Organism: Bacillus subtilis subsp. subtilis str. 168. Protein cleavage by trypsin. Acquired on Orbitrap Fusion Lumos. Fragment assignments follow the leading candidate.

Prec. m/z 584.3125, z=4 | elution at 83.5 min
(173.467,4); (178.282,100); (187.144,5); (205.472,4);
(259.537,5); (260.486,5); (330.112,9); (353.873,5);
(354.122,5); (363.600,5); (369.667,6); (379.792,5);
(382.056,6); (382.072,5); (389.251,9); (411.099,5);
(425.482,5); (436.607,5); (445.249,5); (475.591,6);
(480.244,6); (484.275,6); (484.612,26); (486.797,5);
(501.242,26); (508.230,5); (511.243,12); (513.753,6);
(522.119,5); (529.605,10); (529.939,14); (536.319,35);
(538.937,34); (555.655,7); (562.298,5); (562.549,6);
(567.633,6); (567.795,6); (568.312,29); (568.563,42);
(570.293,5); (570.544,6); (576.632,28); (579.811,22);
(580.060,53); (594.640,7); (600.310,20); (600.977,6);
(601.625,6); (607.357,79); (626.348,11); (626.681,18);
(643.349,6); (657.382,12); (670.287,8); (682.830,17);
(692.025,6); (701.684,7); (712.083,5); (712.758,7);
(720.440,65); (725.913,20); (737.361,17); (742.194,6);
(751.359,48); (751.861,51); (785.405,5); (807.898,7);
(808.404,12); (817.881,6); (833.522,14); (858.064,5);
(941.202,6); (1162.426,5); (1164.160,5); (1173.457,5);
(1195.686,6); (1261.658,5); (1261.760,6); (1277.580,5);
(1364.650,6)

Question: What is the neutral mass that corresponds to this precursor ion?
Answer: Take the m/z, subtract 1.00728, multiply what remains by 4, and you get 2333.221 Da.

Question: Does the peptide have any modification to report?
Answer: Yes. Modification(s): cyclisation to pyroglutamate on the N-terminus and oxidation on M3.

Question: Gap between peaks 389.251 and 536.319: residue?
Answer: Observed difference: 147.068. Matching residue: phenylalanine (F). Residue mass: 147.068.

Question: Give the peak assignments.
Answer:
389.251	y3 +TIR
536.319	y4 +F
607.357	y5 +A
720.440	y6 +L
833.522	y7 +L
657.382	y11(2+)
725.913	y12(2+) +H
484.275	y12(3+)
555.655	y14(3+) +TI
626.348	y16(3+) +PD
330.112	b3 +[Gln->pyro-Glu]-QAM[Oxidation]
670.287	b6 +KPD
511.243	b9(2+) +TIH
1364.650	b12 +TLE
682.830	b12(2+)
751.359	b13(2+) +H
501.242	b13(3+)
807.898	b14(2+) +L
538.937	b14(3+)
576.632	b15(3+) +L
600.310	b16(3+) +A
1195.686	y10-17
568.312	precursor-64(4+)
579.811	precursor-18(4+)
580.060	precursor-17(4+)
568.563	precursor-64(4+) iso1
626.681	y16(3+) iso1
751.861	b13(2+) iso1
808.404	b14(2+) iso1

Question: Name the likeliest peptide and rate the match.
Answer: [Gln->pyro-Glu]-QAM[Oxidation]KPDTIHTLEHLLAFTIR (confidence 99%)

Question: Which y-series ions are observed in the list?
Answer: y3, y4, y5, y6, y7, y11, y12, y14 and y16.

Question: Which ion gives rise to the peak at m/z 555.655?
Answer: It is y14(3+) at m/z 555.655: the last 14 residues (TIHTLEHLLAFTIR), charge 3+.